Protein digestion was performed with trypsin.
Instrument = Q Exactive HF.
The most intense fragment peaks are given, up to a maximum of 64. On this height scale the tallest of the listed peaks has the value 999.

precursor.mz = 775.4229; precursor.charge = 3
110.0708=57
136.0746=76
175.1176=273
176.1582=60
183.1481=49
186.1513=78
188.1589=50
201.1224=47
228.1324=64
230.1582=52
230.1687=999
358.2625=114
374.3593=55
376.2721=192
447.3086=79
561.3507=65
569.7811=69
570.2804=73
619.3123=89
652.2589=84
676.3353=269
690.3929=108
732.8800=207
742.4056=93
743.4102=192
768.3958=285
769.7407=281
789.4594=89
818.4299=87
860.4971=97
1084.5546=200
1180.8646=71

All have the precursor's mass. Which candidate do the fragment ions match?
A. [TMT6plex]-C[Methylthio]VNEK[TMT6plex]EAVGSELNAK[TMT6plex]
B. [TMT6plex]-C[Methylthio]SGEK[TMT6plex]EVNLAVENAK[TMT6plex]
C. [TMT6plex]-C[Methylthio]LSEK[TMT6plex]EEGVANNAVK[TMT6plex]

Result: B, [TMT6plex]-C[Methylthio]SGEK[TMT6plex]EVNLAVENAK[TMT6plex].

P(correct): 99%
Interpreted peaks: internal-NL 228.13; tag ion 230.17; y1-H2O 358.26; y1 376.27; y2 447.31; y3 561.35; b6 2+ 569.78; b6 2+ iso1 570.28; b7 2+ 619.31; b4 652.26; b8 2+ 676.34; y4 690.39; b9 2+ 732.88; b10 2+ 768.40; p-NH3 3+ 769.74; y5 789.46; y6 860.50